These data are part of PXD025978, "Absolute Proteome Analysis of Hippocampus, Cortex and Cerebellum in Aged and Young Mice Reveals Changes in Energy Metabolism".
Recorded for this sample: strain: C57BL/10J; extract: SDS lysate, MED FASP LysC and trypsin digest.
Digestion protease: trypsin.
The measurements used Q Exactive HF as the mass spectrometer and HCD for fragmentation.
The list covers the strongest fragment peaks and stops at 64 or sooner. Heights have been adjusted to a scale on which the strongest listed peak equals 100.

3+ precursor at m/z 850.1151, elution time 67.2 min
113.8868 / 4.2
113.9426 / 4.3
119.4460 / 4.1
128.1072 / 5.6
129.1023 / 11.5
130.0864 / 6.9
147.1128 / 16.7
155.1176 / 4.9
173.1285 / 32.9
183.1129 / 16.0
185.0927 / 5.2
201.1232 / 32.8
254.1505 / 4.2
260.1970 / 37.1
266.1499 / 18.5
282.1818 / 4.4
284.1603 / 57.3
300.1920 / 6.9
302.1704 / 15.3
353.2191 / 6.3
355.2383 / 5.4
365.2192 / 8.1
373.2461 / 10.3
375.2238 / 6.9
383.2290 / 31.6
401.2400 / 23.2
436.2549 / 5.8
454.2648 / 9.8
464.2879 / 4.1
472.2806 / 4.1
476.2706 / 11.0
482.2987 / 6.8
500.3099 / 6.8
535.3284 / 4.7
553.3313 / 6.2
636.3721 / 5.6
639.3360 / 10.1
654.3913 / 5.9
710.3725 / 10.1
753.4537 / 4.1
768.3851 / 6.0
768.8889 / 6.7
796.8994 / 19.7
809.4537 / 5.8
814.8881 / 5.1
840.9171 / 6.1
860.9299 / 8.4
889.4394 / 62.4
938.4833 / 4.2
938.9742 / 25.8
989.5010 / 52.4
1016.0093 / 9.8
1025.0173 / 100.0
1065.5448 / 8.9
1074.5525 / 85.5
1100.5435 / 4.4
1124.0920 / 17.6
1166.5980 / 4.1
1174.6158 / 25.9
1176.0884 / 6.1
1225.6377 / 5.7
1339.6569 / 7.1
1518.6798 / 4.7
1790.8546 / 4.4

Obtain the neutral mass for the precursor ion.
2547.323 Da, found by subtracting 1.00728 from the m/z and multiplying the difference by 3.

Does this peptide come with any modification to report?
Negative.

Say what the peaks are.
* 147.1128 = y1
* 260.1970 = y2
* 375.2238 = y3
* 476.2706 = y4
* 639.3360 = y5
* 710.3725 = y6
* 938.4833 = y8
* 768.3851 = y13^2+
* 796.8994 = y14^2+
* 860.9299 = y15^2+
* 889.4394 = y16^2+
* 938.9742 = y17^2+
* 989.5010 = y18^2+
* 1025.0173 = y19^2+
* 1074.5525 = y20^2+
* 1124.0920 = y21^2+
* 1174.6158 = y22^2+
* 201.1232 = b2
* 302.1704 = b3
* 401.2400 = b4
* 500.3099 = b5
* 129.1023 = y1-18
* 130.0864 = y1-17
* 1016.0093 = y19-18^2+
* 1065.5448 = y20-18^2+
* 183.1129 = b2-18
* 284.1603 = b3-18
* 383.2290 = b4-18
* 482.2987 = b5-18
* 553.3313 = b6-18
* 753.4537 = b8-18
* 173.1285 = a2
* 373.2461 = a4
* 282.1818 = int. TVV-18
* 300.1920 = int. TVV
* 768.8889 = y13^2+ M+1

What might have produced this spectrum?
VTTVVATVGQGPERSQEVAYTDIK (prob. 0.99)